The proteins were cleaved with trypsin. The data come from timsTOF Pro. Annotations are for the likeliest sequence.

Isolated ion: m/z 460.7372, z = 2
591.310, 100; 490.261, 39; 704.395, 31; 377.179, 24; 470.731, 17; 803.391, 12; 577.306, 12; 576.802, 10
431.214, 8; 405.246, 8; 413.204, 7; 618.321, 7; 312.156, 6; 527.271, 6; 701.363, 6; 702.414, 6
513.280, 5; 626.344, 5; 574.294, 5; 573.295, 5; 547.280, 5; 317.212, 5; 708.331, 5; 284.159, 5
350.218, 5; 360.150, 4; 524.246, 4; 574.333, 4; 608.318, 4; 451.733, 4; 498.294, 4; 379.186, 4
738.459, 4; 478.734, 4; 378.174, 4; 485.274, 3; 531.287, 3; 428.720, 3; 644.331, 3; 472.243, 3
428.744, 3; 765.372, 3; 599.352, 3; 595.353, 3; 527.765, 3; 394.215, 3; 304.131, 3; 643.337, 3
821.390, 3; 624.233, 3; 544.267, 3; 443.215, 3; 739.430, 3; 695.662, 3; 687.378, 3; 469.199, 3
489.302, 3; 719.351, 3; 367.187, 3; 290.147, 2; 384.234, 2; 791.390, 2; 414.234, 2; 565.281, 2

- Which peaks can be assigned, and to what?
  y2	290.147
b3-18	312.156
y3-17	360.150
y3	377.179
y7-18^2+	394.215
b4-18	413.204
b4	431.214
prec-18^2+	451.733
y4	490.261
y5-18	573.295
y5	591.310
y6	704.395

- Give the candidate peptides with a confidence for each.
  DTITISDR (confidence 99%)

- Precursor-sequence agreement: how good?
  The theoretical m/z is 460.7378, which gives an error of -1.3 ppm.